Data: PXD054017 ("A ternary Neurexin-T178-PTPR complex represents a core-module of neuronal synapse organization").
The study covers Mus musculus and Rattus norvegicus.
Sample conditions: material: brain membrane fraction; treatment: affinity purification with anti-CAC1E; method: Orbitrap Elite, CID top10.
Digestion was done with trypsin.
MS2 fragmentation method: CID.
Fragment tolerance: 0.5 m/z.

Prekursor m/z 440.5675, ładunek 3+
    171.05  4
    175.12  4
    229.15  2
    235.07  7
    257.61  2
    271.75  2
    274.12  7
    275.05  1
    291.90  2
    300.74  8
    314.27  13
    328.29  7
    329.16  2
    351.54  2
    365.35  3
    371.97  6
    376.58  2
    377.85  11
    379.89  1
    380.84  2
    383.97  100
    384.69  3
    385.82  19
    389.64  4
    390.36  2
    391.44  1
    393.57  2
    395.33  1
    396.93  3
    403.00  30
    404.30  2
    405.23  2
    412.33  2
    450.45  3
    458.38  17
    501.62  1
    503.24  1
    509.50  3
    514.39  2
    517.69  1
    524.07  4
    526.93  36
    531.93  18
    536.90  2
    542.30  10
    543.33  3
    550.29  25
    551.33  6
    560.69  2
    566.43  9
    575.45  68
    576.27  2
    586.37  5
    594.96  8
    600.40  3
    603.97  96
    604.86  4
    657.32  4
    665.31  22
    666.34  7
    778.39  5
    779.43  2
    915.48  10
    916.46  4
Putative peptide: LGPHHLDEFVR, very high
Modified residues: none | Chemical formula: C60H90N18O16 | Precursor mass error: +1.9 ppm | Bond coverage: 10 of 10
Fragment assignments: 175.12 (y1); 274.12 (y2); 550.29 (y4); 665.31 (y5); 778.39 (y6); 389.64 (y6(2+)); 915.48 (y7); 458.38 (y7(2+)); 526.93 (y8(2+)); 575.45 (y9(2+)); 383.97 (y9(3+)); 603.97 (y10(2+)); 403.00 (y10(3+)); 171.05 (b2); 542.30 (b5); 271.75 (b5(2+)); 328.29 (b6(2+)); 385.82 (b7(2+)); 450.45 (b8(2+)); 300.74 (b8(3+)); 404.30 (y3-NH3); 566.43 (y9-H2O(2+)); 543.33 (b5 isotope); 551.33 (y4 isotope); 666.34 (y5 isotope); 779.43 (y6 isotope); 916.46 (y7 isotope)